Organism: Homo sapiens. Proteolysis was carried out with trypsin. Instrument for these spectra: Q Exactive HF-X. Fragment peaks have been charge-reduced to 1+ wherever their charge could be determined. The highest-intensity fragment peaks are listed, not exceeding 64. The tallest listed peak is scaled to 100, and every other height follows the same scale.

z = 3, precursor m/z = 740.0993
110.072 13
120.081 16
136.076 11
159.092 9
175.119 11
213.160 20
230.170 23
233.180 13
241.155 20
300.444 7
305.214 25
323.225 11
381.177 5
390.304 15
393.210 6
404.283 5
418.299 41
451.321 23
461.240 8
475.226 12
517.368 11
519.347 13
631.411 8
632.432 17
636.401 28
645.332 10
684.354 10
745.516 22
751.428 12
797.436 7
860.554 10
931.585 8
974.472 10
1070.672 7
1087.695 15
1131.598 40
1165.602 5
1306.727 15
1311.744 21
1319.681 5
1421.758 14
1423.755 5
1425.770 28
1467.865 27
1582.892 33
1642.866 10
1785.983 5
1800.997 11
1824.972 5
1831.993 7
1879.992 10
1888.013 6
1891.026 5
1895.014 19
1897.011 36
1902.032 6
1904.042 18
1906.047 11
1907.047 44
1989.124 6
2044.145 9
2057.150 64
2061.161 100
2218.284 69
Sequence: [TMTpro]-ITLLWRPPADDGGAK[TMTpro], firm, 99%
Mods: a TMTpro tag on the N-terminus and a TMTpro tag on K15 | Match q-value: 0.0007 | From protein: Titin (TTN, Q8WZ42) | Precursor neutral mass: 2217.276 Da
Fragment ions:
110.072 13 unassigned
120.081 16 unassigned
136.076 11 unassigned
159.092 9 imm. W
175.119 11 unassigned
213.160 20 unassigned
230.170 23 unassigned
233.180 13 unassigned
241.155 20 unassigned
300.444 7 unassigned
305.214 25 whole tag
323.225 11 unassigned
381.177 5 int PPAD
390.304 15 a1
393.210 6 unassigned
404.283 5 unassigned
418.299 41 b1
451.321 23 y1
461.240 8 unassigned
475.226 12 unassigned
517.368 11 unassigned
519.347 13 b2
631.411 8 unassigned
632.432 17 b3
636.401 28 y4
645.332 10 unassigned
684.354 10 unassigned
745.516 22 b4
751.428 12 y5
797.436 7 unassigned
860.554 10 unassigned
931.585 8 unassigned
974.472 10 unassigned
1070.672 7 b6-NH3
1087.695 15 b6
1131.598 40 y9
1165.602 5 unassigned
1306.727 15 unassigned
1311.744 21 unassigned
1319.681 5 unassigned
1421.758 14 unassigned
1423.755 5 unassigned
1425.770 28 unassigned
1467.865 27 b10
1582.892 33 b11
1642.866 10 unassigned
1785.983 5 unassigned
1800.997 11 y14
1824.972 5 unassigned
1831.993 7 unassigned
1879.992 10 unassigned
1888.013 6 unassigned
1891.026 5 unassigned
1895.014 19 unassigned
1897.011 36 unassigned
1902.032 6 unassigned
1904.042 18 unassigned
1906.047 11 unassigned
1907.047 44 unassigned
1989.124 6 unassigned
2044.145 9 unassigned
2057.150 64 unassigned
2061.161 100 unassigned
2218.284 69 p